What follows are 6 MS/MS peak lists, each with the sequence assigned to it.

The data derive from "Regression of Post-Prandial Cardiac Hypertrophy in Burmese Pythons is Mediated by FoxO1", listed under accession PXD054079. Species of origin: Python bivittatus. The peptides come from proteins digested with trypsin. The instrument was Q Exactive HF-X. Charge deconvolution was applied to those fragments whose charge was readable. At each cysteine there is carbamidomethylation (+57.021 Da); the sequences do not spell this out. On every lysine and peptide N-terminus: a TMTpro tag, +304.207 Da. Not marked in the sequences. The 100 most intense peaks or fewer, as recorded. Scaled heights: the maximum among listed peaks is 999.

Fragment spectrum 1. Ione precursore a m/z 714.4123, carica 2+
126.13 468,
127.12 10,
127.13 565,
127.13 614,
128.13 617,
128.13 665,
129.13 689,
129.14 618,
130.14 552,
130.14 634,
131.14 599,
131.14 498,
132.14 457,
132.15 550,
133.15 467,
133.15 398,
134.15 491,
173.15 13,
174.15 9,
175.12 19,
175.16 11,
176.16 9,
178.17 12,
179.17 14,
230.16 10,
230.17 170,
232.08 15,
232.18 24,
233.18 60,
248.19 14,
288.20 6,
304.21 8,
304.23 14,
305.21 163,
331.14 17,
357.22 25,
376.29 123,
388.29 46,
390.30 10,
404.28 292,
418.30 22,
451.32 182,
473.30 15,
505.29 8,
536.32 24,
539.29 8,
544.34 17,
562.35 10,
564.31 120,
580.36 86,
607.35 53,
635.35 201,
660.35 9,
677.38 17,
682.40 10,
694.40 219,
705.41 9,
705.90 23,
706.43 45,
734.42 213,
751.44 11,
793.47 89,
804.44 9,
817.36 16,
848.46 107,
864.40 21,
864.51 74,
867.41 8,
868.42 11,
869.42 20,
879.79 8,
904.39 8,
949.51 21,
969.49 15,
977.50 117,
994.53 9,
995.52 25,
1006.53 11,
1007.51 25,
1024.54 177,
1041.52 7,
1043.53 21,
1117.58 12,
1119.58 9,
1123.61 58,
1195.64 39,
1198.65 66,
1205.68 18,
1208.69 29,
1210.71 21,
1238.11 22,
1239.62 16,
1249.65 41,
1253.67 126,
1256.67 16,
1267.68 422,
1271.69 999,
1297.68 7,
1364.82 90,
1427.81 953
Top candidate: VCAVNEK (prob. 99%)
Error: +0.1 ppm
Share of listed intensity explained: 82%
Taxon: Python bivittatus
Fragment ions: 451.32 is y1+, 580.36 is y2+, 694.40 is y3+, 793.47 is y4+, 864.51 is y5+, 1024.54 is y6+, 404.28 is b1+, 564.31 is b2+, 635.35 is b3+, 734.42 is b4+, 848.46 is b5+, 977.50 is b6+, 562.35 is y2-H2O+, 677.38 is y3-NH3+, 1006.53 is y6-H2O+, 1007.51 is y6-NH3+, 376.29 is a1+, 536.32 is a2+, 607.35 is a3+, 706.43 is a4+, 949.51 is a6+, 705.41 is parent-H2O++, 705.90 is parent-NH3++, 1427.81 is parent+, 331.14 is int. CAV, 305.21 is intact tag, 126.13 is reporter, 127.12 is reporter, 127.13 is reporter, 127.13 is reporter, 128.13 is reporter, 128.13 is reporter, 129.13 is reporter, 129.14 is reporter, 130.14 is reporter, 130.14 is reporter, 131.14 is reporter, 131.14 is reporter, 132.14 is reporter, 132.15 is reporter, 133.15 is reporter, 133.15 is reporter, 134.15 is reporter

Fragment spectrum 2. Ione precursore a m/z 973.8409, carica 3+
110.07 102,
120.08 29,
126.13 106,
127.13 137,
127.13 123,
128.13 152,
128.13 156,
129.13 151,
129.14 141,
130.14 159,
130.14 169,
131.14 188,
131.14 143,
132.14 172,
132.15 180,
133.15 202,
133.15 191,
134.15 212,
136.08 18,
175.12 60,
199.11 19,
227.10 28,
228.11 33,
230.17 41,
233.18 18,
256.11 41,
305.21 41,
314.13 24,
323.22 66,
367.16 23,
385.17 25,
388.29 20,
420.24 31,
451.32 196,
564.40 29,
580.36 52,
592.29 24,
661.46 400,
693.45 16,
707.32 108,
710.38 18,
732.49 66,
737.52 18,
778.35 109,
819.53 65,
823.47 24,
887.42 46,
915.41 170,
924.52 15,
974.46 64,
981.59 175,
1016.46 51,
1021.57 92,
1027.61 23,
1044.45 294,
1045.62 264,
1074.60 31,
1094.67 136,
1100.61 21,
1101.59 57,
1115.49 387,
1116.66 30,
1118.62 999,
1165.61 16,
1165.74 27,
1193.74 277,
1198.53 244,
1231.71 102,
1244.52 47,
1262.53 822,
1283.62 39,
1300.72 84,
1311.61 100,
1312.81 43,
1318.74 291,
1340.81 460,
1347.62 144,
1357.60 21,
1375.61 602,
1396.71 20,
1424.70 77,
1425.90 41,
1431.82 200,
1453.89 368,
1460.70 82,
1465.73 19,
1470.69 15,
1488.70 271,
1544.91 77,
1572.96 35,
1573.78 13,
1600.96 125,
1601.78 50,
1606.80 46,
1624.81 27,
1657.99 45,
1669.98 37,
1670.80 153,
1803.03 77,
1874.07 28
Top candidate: DGDDAHEAM(ox)LLISLPPTLTYASLR (prob. 99%)
Error: -0.4 ppm
Share of listed intensity explained: 71%
Taxon: Python bivittatus
Fragment ions: 175.12 is y1+, 710.38 is y6+, 823.47 is y7+, 924.52 is y8+, 1021.57 is y9+, 1118.62 is y10+, 1231.71 is y11+, 1318.74 is y12+, 1431.82 is y13+, 1544.91 is y14+, 1657.99 is y15+, 420.24 is b1+, 592.29 is b3+, 707.32 is b4+, 778.35 is b5+, 915.41 is b6+, 1044.45 is b7+, 1115.49 is b8+, 1262.53 is b9+, 1375.61 is b10+, 1488.70 is b11+, 1601.78 is b12+, 1100.61 is y10-H2O+, 1101.59 is y10-NH3+, 1300.72 is y12-H2O+, 1198.53 is b9-CH4SO+, 1244.52 is b9-H2O+, 1311.61 is b10-CH4SO+, 1357.60 is b10-H2O+, 1424.70 is b11-CH4SO+, 1470.69 is b11-H2O+, 1624.81 is b13-CH4SO+, 1670.80 is b13-H2O+, 887.42 is a6+, 1016.46 is a7+, 1347.62 is a10+, 1460.70 is a11+, 1573.78 is a12+, 199.11 is int. PT, 110.07 is immonium H, 136.08 is immonium Y, 305.21 is intact tag, 126.13 is reporter, 127.13 is reporter, 127.13 is reporter, 128.13 is reporter, 128.13 is reporter, 129.13 is reporter, 129.14 is reporter, 130.14 is reporter, 130.14 is reporter, 131.14 is reporter, 131.14 is reporter, 132.14 is reporter, 132.15 is reporter, 133.15 is reporter, 133.15 is reporter, 134.15 is reporter

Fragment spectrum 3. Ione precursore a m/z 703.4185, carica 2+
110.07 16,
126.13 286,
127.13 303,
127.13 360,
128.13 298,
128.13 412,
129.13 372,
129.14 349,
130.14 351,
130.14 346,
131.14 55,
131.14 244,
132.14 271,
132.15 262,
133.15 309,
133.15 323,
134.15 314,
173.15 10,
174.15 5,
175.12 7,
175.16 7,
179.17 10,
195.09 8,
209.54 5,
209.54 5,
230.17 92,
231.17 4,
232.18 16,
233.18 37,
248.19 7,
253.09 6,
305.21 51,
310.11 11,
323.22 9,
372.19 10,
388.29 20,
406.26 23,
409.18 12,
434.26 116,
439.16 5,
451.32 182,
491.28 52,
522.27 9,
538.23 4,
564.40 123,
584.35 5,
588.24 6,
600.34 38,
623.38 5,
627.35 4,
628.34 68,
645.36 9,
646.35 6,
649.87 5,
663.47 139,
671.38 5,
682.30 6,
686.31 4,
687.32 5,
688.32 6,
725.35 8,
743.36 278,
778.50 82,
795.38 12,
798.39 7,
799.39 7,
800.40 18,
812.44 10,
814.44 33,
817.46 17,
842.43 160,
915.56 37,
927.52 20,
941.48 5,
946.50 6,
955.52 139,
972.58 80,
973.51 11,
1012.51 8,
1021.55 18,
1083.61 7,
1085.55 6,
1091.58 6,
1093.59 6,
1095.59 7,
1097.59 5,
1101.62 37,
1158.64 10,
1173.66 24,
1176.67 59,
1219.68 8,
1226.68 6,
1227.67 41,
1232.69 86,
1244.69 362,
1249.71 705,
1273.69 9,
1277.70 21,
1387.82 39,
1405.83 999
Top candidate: EGHDVLK (prob. 99%)
Error: +0.2 ppm
Share of listed intensity explained: 80%
Taxon: Python bivittatus
Fragment ions: 451.32 is y1+, 564.40 is y2+, 663.47 is y3+, 778.50 is y4+, 915.56 is y5+, 972.58 is y6+, 434.26 is b1+, 491.28 is b2+, 628.34 is b3+, 743.36 is b4+, 372.19 is b4++, 842.43 is b5+, 955.52 is b6+, 725.35 is b4-H2O+, 406.26 is a1+, 600.34 is a3+, 814.44 is a5+, 927.52 is a6+, 1405.83 is parent+, 310.11 is int. GHD, 409.18 is int. GHDV, 110.07 is immonium H, 305.21 is intact tag, 126.13 is reporter, 127.13 is reporter, 127.13 is reporter, 128.13 is reporter, 128.13 is reporter, 129.13 is reporter, 129.14 is reporter, 130.14 is reporter, 130.14 is reporter, 131.14 is reporter, 131.14 is reporter, 132.14 is reporter, 132.15 is reporter, 133.15 is reporter, 133.15 is reporter, 134.15 is reporter

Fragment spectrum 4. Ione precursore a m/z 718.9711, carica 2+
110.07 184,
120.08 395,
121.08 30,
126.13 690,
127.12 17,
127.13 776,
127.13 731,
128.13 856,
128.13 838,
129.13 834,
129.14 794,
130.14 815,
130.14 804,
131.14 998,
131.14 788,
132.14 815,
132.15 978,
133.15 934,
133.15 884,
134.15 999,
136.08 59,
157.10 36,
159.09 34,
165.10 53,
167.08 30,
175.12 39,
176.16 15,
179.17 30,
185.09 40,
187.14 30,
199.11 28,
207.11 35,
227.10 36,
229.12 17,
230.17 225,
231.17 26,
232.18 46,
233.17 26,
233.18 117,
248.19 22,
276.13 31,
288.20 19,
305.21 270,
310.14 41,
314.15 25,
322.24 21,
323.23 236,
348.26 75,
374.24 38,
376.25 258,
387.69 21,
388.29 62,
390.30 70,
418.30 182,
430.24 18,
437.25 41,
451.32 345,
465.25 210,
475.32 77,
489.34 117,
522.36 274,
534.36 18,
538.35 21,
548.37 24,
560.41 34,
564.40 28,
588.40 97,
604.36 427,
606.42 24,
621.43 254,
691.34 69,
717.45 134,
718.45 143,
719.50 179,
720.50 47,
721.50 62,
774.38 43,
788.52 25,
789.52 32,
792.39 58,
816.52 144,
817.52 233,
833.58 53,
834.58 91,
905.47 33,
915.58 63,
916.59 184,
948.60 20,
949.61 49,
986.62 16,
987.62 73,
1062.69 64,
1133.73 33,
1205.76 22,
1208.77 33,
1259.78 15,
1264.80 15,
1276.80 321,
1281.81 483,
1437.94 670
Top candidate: ALDLVVAK (prob. 99%)
Error: +1.2 ppm
Share of listed intensity explained: 73%
Taxon: Python bivittatus
Fragment ions: 451.32 is y1+, 522.36 is y2+, 621.43 is y3+, 833.58 is y5+, 948.60 is y6+, 376.25 is b1+, 489.34 is b2+, 604.36 is b3+, 816.52 is b5+, 915.58 is b6+, 986.62 is b7+, 348.26 is a1+, 788.52 is a5+, 305.21 is intact tag, 126.13 is reporter, 127.12 is reporter, 127.13 is reporter, 127.13 is reporter, 128.13 is reporter, 128.13 is reporter, 129.13 is reporter, 129.14 is reporter, 130.14 is reporter, 130.14 is reporter, 131.14 is reporter, 131.14 is reporter, 132.14 is reporter, 132.15 is reporter, 133.15 is reporter, 133.15 is reporter, 134.15 is reporter

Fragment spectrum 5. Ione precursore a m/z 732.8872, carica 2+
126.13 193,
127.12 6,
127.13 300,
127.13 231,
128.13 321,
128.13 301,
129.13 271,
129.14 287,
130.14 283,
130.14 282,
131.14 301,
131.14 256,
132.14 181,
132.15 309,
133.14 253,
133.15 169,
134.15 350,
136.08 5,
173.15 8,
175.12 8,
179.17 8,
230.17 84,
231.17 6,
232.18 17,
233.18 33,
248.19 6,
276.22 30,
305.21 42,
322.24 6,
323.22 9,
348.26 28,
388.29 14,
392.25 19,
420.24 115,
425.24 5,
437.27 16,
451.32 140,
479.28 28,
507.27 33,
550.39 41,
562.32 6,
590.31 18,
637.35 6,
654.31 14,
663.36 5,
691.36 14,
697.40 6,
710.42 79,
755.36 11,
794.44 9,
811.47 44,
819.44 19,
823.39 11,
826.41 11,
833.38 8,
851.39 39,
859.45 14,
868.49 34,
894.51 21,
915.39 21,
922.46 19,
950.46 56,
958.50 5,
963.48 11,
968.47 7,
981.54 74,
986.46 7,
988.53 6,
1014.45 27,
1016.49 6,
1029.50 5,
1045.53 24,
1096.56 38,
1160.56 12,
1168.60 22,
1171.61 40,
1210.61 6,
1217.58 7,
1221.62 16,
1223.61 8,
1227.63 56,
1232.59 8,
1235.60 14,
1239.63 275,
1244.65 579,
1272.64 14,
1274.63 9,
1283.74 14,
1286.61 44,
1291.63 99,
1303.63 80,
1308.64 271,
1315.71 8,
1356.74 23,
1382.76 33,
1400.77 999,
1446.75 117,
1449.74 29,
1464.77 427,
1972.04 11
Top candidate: DSM(ox)TCVK (prob. 90%)
Error: -0.7 ppm
Share of listed intensity explained: 63%
Taxon: Python bivittatus
Fragment ions: 451.32 is y1+, 550.39 is y2+, 710.42 is y3+, 811.47 is y4+, 958.50 is y5+, 1045.53 is y6+, 420.24 is b1+, 507.27 is b2+, 654.31 is b3+, 755.36 is b4+, 915.39 is b5+, 1014.45 is b6+, 794.44 is y4-NH3+, 894.51 is y5-CH4SO+, 981.54 is y6-CH4SO+, 590.31 is b3-CH4SO+, 691.36 is b4-CH4SO+, 851.39 is b5-CH4SO+, 950.46 is b6-CH4SO+, 392.25 is a1+, 479.28 is a2+, 986.46 is a6+, 1464.77 is parent+, 305.21 is intact tag, 126.13 is reporter, 127.12 is reporter, 127.13 is reporter, 127.13 is reporter, 128.13 is reporter, 128.13 is reporter, 129.13 is reporter, 129.14 is reporter, 130.14 is reporter, 130.14 is reporter, 131.14 is reporter, 131.14 is reporter, 132.14 is reporter, 132.15 is reporter, 133.14 is reporter, 133.15 is reporter, 134.15 is reporter

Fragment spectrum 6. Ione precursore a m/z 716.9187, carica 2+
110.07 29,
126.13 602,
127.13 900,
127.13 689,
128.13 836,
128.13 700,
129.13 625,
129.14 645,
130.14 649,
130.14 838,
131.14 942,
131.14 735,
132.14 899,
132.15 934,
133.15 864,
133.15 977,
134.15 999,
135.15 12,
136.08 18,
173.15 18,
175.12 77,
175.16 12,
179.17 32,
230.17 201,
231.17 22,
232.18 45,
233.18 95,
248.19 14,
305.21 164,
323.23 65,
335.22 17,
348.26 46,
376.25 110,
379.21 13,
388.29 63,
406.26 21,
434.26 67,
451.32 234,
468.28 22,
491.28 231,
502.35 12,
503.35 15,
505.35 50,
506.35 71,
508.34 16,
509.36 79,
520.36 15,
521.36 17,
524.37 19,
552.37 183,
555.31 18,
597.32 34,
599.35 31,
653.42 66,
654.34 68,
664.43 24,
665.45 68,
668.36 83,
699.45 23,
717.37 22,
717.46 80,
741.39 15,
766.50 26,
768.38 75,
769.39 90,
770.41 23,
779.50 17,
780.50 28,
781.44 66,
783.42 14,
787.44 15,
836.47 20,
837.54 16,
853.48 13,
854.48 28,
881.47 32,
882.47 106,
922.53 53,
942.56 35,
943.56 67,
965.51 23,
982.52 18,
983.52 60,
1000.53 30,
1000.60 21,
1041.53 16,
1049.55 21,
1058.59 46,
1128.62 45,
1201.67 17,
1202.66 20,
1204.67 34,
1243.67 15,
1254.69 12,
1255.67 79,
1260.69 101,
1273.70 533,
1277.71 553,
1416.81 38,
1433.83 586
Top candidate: ADYNLTK (prob. 99%)
Error: +0.7 ppm
Share of listed intensity explained: 77%
Taxon: Python bivittatus
Fragment ions: 451.32 is y1+, 552.37 is y2+, 665.45 is y3+, 779.50 is y4+, 942.56 is y5+, 376.25 is b1+, 491.28 is b2+, 654.34 is b3+, 768.38 is b4+, 881.47 is b5+, 982.52 is b6+, 348.26 is a1+, 853.48 is a5+, 136.08 is immonium Y, 305.21 is intact tag, 126.13 is reporter, 127.13 is reporter, 127.13 is reporter, 128.13 is reporter, 128.13 is reporter, 129.13 is reporter, 129.14 is reporter, 130.14 is reporter, 130.14 is reporter, 131.14 is reporter, 131.14 is reporter, 132.14 is reporter, 132.15 is reporter, 133.15 is reporter, 133.15 is reporter, 134.15 is reporter, 135.15 is reporter